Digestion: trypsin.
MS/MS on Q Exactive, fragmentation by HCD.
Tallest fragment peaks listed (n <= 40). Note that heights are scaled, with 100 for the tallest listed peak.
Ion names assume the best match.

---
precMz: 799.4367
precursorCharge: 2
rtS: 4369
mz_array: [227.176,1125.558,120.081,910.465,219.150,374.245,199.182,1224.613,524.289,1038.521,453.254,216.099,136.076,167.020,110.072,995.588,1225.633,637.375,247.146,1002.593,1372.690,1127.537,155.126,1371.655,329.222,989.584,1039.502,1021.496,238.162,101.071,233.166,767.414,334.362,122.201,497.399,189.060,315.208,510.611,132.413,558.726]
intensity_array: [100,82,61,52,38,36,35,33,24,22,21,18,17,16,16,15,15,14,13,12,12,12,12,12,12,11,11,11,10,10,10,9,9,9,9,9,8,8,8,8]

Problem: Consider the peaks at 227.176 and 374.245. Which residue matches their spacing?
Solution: The distance between the peaks is 147.069, which fits the residue mass of phenylalanine (F), 147.068.

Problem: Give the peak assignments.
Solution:
y2 238.162
y4 453.254
y5 524.289
y6 637.375
y9 910.465
y10 1038.521
y11 1125.558
y12 1224.613
b2 227.176
b3 374.245
y10-NH3 1021.496
a2 199.182
int. SQ 216.099
int. FV-CO 219.150
int. FV 247.146
imm(Q) 101.071
imm(F) 120.081

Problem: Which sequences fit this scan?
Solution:
1. ILFVSQGSEIASQGR(+6) (0.99)

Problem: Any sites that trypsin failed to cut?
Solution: No, none.

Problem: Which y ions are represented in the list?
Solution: y2, y4, y5, y6, y9, y10, y11 and y12.